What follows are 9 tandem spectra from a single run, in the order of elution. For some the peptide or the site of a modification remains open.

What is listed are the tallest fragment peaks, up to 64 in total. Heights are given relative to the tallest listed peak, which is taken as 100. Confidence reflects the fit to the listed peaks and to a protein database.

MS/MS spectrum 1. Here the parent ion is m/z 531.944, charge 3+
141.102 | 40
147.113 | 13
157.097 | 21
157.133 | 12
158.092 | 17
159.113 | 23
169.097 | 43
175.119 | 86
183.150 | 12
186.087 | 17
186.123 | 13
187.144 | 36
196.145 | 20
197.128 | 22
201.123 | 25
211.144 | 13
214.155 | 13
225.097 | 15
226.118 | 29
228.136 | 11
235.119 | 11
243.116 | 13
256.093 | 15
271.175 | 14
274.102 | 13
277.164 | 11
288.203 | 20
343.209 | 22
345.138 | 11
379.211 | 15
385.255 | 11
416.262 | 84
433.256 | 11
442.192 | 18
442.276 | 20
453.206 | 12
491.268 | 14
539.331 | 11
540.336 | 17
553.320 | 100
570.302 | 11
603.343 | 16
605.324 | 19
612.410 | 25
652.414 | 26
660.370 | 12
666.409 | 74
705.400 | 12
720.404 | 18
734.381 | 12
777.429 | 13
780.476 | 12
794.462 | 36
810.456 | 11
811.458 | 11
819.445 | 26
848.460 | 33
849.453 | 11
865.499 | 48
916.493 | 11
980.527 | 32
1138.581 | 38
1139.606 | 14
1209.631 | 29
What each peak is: 175.119 [y(1) +R] | 288.203 [y(2) +L] | 416.262 [y(4) +GA] | 553.320 [y(5) +H] | 277.164 [y(5)++] | 666.409 [y(6) +L] | 794.462 [y(7) +Q] | 865.499 [y(8) +A] | 433.256 [y(8)++] | 980.527 [y(9) +D] | 1209.631 [y(12) +AGT] | 605.324 [y(12)++] | 157.097 [b(2) +GV] | 158.092 [y(1)-NH3] | 271.175 [y(2)-NH3] | 777.429 [y(7)-NH3] | 141.102 [internal PA-CO] | 169.097 [internal PA] | 226.118 [internal PAG] | 256.093 [internal GTD-H2O] | 274.102 [internal GTD] | 345.138 [internal AGTD] | 379.211 [internal QLH] | 442.192 [internal PAGTD]
Best candidate: GVMPAGTDAQLHGALR, high
Share of listed intensity explained: 54% | Protein match: Importin subunit beta-5 (MMYC01_201569, A0A175WBV6) | Measured neutral mass: 1592.810 Da

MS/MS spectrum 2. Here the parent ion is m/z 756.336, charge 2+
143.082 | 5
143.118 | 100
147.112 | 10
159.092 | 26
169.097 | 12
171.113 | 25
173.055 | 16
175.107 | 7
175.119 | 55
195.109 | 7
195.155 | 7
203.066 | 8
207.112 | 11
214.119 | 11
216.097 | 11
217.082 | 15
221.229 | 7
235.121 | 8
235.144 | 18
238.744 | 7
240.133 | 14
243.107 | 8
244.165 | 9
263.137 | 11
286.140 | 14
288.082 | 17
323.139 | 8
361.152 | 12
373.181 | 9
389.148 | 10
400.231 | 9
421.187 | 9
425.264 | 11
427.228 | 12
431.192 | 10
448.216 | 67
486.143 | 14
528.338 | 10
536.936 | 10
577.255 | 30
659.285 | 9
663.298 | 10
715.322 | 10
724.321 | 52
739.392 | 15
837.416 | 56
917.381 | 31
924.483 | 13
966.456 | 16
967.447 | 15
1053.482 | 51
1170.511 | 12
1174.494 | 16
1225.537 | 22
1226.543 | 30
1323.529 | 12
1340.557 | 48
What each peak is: 175.119 [y(1) +R] | 448.216 [y(4) +GTD] | 577.255 [y(5) +E] | 724.321 [y(6) +F] | 837.416 [y(7) +L] | 966.456 [y(8) +E] | 1053.482 [y(9) +S] | 1225.537 [y(11) +GD] | 1340.557 [y(12) +D] | 171.113 [b(2) +AV] | 286.140 [b(3) +D] | 373.181 [y(3)-H2O] | 431.192 [y(4)-NH3] | 1323.529 [y(12)-NH3] | 143.118 [a(2)] | 173.055 [internal DG] | 203.066 [internal DS] | 217.082 [internal SE] | 288.082 [internal DGD] | 1226.543 [y(11) 13C]
Best candidate: AVDGDSELFEGTDR selected as M+1, high
Share of listed intensity explained: 61% | Protein match: Catalase-peroxidase (katG, A0A175WC99) | Measured neutral mass: 1510.657 Da (M+1 peak)

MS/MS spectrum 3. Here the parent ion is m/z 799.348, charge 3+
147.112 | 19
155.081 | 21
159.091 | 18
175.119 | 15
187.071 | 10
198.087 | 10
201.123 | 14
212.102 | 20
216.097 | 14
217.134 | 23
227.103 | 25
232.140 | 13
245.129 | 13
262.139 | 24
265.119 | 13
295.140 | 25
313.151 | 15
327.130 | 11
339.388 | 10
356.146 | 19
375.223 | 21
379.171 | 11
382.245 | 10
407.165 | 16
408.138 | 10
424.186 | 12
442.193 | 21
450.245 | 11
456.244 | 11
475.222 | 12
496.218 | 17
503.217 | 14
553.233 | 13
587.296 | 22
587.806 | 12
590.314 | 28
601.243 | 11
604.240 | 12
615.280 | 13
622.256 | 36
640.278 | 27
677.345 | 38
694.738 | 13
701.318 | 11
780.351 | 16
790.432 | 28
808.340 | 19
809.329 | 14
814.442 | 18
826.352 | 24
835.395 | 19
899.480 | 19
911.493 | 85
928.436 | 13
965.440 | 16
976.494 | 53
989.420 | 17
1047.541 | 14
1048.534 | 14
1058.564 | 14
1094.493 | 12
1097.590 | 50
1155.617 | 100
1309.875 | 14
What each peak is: 147.112 [y(1) +K] | 262.139 [y(2) +D] | 375.223 [y(3) +L] | 590.314 [y(5) +SQ] | 677.345 [y(6) +S] | 790.432 [y(7) +L] | 976.494 [y(9) +GE] | 1047.541 [y(10) +A] | 496.218 [b(5)] | 553.233 [b(6) +G] | 640.278 [b(7) +S] | 826.352 [b(8) +W] | 989.420 [b(9) +Y] | 407.165 [b(4)-H2O] | 622.256 [b(7)-H2O] | 808.340 [b(8)-H2O] | 198.087 [internal AGS-H2O] | 216.097 [internal AGS] | 408.138 [internal YED] | 159.091 [W immonium]
Best candidate: EASHAGSWYEDDAGELSSQLDK selected as M+1, high
Share of listed intensity explained: 34% | Measured neutral mass: 2395.022 Da (M+1 peak)

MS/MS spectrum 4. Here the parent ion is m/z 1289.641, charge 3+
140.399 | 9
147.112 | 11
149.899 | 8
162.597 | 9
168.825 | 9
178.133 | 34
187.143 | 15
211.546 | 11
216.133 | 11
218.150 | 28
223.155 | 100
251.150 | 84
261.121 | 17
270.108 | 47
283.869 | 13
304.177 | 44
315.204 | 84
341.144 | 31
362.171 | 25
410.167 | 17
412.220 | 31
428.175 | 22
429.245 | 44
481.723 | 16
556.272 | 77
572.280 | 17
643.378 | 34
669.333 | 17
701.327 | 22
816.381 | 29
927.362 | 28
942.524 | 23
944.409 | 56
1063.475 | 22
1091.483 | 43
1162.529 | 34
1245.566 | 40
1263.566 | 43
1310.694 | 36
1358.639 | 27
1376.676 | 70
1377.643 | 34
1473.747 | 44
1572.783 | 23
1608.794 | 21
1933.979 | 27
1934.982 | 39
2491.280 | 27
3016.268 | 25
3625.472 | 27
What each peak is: 147.112 [y(1) +K] | 218.150 [y(2) +A] | 315.204 [y(3) +P] | 429.245 [y(4) +N] | 643.378 [y(6) +TL] | 942.524 [y(9) +AEV] | 1310.694 [y(13)] | 1473.747 [y(14) +Y] | 1933.979 [y(18)] | 251.150 [b(2) +HI] | 572.280 [b(5) +ASY] | 701.327 [b(6) +E] | 944.409 [b(8) +NE] | 1091.483 [b(9) +F] | 1162.529 [b(10) +A] | 1263.566 [b(11) +T] | 412.220 [y(4)-NH3] | 304.177 [b(3)-H2O] | 1245.566 [b(11)-H2O] | 1358.639 [b(12)-H2O] | 223.155 [a(2)] | 216.133 [internal SK] | 261.121 [internal PY] | 270.108 [internal PGD] | 341.144 [internal PGDA] | 362.171 [internal PYT] | 428.175 [internal PGDAS] | 556.272 [internal PGDASK] | 1934.982 [y(18) 13C]
Best candidate: HIASYENEFATLPGDASKPYTVYGPDVAEVTLNPAK selected as M+2, fairly high
Share of listed intensity explained: 71% | Protein match: Elongation factor 1-beta (MMYC01_202552, A0A175W804) | Measured neutral mass: 3865.901 Da (M+2 peak)

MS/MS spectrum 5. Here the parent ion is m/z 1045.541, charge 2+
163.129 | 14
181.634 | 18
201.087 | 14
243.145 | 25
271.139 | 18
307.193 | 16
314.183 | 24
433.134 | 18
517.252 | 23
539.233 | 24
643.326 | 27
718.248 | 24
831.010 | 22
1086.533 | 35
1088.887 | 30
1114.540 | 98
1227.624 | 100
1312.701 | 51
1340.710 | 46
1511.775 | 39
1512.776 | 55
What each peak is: 1114.540 [y(10)] | 1227.624 [y(11) +L] | 1511.775 [b(15)] | 1512.776 [b(15) 13C]
Best candidate: GSYTGIGARLFMVGTLTAFQ, low
Measured neutral mass: 2089.067 Da

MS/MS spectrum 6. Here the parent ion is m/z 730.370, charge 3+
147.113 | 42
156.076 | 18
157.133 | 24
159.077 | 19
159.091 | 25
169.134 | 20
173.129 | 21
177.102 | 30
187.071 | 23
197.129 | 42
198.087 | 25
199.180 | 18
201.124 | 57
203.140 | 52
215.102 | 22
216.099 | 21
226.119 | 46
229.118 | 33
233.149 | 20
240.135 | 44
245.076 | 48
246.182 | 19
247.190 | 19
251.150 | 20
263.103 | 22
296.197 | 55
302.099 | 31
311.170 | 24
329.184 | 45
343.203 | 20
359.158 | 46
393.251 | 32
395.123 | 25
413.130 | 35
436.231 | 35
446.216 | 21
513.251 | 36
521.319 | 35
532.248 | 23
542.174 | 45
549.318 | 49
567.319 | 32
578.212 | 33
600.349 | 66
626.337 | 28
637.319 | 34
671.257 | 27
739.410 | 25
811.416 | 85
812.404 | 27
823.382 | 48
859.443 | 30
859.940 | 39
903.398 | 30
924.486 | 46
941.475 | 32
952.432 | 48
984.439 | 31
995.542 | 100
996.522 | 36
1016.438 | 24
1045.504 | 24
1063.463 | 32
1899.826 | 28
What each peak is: 147.113 [y(1) +K] | 246.182 [y(2) +V] | 393.251 [y(3) +F] | 197.129 [y(3)++] | 637.319 [y(5) +DE] | 823.382 [y(7) +GE] | 952.432 [y(8) +E] | 436.231 [b(4)] | 549.318 [b(5) +L] | 811.416 [b(7) +FD] | 924.486 [b(8) +L] | 995.542 [b(9) +A] | 1063.463 [y(9)-NH3] | 521.319 [a(5)] | 302.099 [internal GED]
Best candidate: GQLHLFDLALQEGEDEFVK selected as M+1, high
Share of listed intensity explained: 31% | Protein match: Protein CSN12 homolog (MMYC01_200662, A0A175WH81) | Measured neutral mass: 2188.088 Da (M+1 peak)

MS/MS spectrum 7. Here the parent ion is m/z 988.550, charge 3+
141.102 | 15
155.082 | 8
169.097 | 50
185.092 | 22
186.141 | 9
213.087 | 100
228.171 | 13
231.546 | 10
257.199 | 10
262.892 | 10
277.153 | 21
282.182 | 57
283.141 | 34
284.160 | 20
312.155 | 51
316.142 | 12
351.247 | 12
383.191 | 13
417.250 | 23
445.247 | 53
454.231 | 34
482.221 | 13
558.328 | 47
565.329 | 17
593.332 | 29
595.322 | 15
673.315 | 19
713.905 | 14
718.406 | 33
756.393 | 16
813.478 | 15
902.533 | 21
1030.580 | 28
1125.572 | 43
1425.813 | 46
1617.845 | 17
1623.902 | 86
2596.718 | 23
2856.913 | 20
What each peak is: 718.406 [y(6)] | 902.533 [y(8) +AI] | 1030.580 [y(9) +Q] | 1425.813 [y(13)] | 1623.902 [y(15) +PT] | 813.478 [y(7)-H2O] | 228.171 [a(3)] | 282.182 [internal AIP] | 283.141 [internal PAN] | 312.155 [internal PDV] | 383.191 [internal DVPA] | 445.247 [internal PAIY] | 558.328 [internal PAIYL] | 595.322 [internal PANLQA]
Best candidate: AAIPDVPAIYLVDPTPANLQAITNDLKK selected as M+2, low
Measured neutral mass: 2962.628 Da (M+2 peak)

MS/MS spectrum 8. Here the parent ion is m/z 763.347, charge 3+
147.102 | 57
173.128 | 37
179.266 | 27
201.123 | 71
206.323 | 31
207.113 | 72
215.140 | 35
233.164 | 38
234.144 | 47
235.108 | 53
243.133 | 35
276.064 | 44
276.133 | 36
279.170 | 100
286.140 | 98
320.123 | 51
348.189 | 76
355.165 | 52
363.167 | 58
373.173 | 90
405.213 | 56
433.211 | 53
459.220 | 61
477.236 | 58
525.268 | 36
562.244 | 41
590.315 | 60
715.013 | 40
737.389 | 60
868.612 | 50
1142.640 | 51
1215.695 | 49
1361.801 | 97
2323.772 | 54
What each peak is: 234.144 [y(2) +SK] | 348.189 [y(3) +N] | 477.236 [y(4) +E] | 590.315 [y(5) +I] | 737.389 [y(6) +F] | 235.108 [b(2) +AY] | 363.167 [b(3) +Q] | 459.220 [y(4)-H2O] | 207.113 [a(2)]
Best candidate: AYQFFYDELC(cam)DVFIENSK, fairly high
Share of listed intensity explained: 29% | Protein match: Valine--tRNA ligase, mitochondrial (MMYC01_200826, A0A175WFP5) | Measured neutral mass: 2287.019 Da

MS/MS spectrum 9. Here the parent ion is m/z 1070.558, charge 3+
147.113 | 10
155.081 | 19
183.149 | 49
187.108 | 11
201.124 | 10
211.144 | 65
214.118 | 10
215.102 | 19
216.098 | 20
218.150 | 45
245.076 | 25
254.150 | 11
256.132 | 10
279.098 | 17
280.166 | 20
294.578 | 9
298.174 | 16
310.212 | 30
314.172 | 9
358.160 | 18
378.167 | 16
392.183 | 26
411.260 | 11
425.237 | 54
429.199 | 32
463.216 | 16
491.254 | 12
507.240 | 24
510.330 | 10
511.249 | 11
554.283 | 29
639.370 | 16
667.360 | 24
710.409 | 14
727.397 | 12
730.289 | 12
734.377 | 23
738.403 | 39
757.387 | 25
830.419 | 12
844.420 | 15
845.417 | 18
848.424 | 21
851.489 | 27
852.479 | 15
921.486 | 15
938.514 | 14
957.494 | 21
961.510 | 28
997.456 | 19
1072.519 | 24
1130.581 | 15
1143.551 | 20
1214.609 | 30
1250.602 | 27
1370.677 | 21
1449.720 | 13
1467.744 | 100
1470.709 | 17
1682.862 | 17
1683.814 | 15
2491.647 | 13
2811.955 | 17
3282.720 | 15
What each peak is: 147.113 [y(1) +K] | 218.150 [y(2) +A] | 507.240 [y(5) +SSN(deam)] | 757.387 [y(7) +HI] | 844.420 [y(8) +S] | 957.494 [y(9) +L] | 1072.519 [y(10) +D] | 1143.551 [y(11) +A] | 1214.609 [y(12) +A] | 1370.677 [y(14) +GV] | 1467.744 [y(15) +P] | 734.377 [y(15)++] | 1682.862 [y(17) +NT] | 201.124 [b(2) +LS] | 298.174 [b(3) +P] | 411.260 [b(4) +L] | 510.330 [b(5) +V] | 938.514 [b(9)] | 1449.720 [y(15)-H2O] | 280.166 [b(3)-H2O] | 254.150 [internal PGV] | 310.212 [internal PLV] | 314.172 [internal ELA] | 358.160 [internal DEL] | 378.167 [internal YDV] | 392.183 [internal LYD] | 425.237 [internal PLVD] | 429.199 [internal DELA] | 463.216 [internal ALYD] | 491.254 [internal LYDV] | 511.249 [internal PGVAAD] | 554.283 [internal PLVDE]
Best candidate: LSPLVDELALYDVVNTPGVAADLSHISSN(deam)AK, high
Share of listed intensity explained: 53% | Protein match: Malate dehydrogenase (MMYC01_208762, A0A175VPT8) | Measured neutral mass: 3208.652 Da

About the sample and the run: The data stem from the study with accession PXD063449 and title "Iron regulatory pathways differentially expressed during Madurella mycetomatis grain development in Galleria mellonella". The sample material stems from Madurella mycetomatis. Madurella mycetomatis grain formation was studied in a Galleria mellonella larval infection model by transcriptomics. Sample details: strain: MM55; material: mycelia; treatment: iron limitation; time: 7 days; medium: iron-deplete yeast nitrogen base with glucose and glutamine, pH 6.5; extract: SDS lysate, FASP tryptic digest. The peptides come from proteins digested with trypsin. Data were collected with HCD fragmentation on Q Exactive.